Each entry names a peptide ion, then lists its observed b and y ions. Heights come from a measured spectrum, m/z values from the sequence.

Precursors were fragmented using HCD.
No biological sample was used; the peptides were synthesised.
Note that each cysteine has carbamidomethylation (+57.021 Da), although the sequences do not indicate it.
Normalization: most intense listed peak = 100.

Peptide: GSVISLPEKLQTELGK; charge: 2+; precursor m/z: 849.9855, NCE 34
145.061	2	b2
147.113	13	y1
204.134	38	y2
244.129	43	b3
317.218	28	y3
357.213	13	b4
444.245	21	b5
446.261	7	y4
458.777	2	y8 2+
523.298	1	y9 2+
547.309	17	y5
557.329	4	b6
571.824	31	y10 2+
628.366	6	y11 2+
671.882	5	y12 2+
675.367	18	y6
728.424	5	y13 2+
788.451	21	y7
911.520	5	b9
916.546	14	y8
1024.604	3	b10
1045.589	6	y9
1142.642	100	y10
1152.662	2	b11
1253.710	1	b12
1255.726	11	y11
1342.758	22	y12
1382.753	1	b13
1455.842	4	y13

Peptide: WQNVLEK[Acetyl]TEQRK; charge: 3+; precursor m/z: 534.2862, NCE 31
147.113	4	y1
303.214	4	y2
315.145	16	b2
331.185	3	y5 2+
416.238	11	y6 2+
431.272	13	y3
480.759	17	y7 2+
537.301	58	y8 2+
560.315	18	y4
586.835	26	y9 2+
643.857	100	y10 2+
661.363	35	y5
707.886	41	y11 2+
831.468	34	y6
960.511	44	y7
1073.595	28	y8

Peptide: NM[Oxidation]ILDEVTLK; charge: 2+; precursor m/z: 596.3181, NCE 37
147.113	33	y1
260.197	25	y2
262.086	100	b2
361.245	47	y3
375.170	12	b3
460.313	18	y4
589.356	22	y5
704.383	43	y6
817.467	57	y7
930.551	27	y8